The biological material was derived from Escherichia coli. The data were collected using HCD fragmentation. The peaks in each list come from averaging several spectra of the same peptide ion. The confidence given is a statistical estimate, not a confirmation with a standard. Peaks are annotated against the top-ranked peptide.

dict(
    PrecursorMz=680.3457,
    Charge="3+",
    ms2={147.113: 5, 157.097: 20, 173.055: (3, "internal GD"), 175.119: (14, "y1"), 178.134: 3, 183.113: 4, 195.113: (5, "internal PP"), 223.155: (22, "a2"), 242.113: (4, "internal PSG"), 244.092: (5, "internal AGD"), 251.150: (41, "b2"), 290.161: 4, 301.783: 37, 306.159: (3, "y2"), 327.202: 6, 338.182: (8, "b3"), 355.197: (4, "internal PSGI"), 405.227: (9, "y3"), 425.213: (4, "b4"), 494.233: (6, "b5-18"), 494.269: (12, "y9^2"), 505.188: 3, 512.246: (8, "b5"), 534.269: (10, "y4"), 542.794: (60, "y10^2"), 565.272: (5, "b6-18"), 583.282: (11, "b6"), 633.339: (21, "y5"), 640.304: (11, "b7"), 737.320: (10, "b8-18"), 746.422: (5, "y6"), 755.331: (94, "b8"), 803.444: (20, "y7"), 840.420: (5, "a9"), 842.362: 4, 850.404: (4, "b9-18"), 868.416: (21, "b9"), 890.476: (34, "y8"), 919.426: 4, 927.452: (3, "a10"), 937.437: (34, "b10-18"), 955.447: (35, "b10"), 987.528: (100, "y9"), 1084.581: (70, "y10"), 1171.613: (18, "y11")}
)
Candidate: HLSSSAGDISPPSGIVEVMR
P(correct): 0.99
Also possible: none
PTMs: none
Elemental formula: C86H143N25O30S
Monoisotopic mass: 2038.0153 Da
Share of listed intensity explained: 89%
Protein match: Serine/threonine transporter SstT (sstT, P0AGE4)
Position in protein: 111-130
Order not fixed by the main ion series: H1-L2